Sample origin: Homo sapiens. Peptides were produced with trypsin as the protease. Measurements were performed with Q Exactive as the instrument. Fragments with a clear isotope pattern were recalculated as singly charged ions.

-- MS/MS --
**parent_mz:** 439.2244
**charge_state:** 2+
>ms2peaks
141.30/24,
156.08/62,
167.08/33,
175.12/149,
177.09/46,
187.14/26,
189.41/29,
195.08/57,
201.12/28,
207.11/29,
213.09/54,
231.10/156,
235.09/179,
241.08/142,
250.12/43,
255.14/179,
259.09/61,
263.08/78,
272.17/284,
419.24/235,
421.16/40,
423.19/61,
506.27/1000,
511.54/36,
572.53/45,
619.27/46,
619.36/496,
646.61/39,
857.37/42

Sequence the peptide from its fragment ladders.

Precursor: m/z 439.2244; charge: 2+; neutral mass: 876.434 Da.

y series, reading in from the C-terminus, initial value water plus a proton (19.018):
y1 175.12: +156.10 = R
y2 272.17: +97.05 = P
y3 419.24: +147.07 = F
y4 506.27: +87.03 = S
y5 619.36: +113.09 = L/I
Gap between the last y ion and the whole peptide (MH+): 258.08 = maybe E + E

Putting the steps together: <258.08>LSFPR. This is not a full sequence. L is written for L/I.

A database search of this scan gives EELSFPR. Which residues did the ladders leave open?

EE accounts for the 258.08 gap (calc. 258.085).
Whole peptide: calculated 876.434 Da, measured 876.434.

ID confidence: 0.99
Peak assignments:
ion	m/z
y4	506.27
y5	619.36
y2	272.17
y3	419.24
y2-NH3	255.14
a2	231.10
y1	175.12
b2-H2O	241.08
b2	259.09
int(LS)	201.12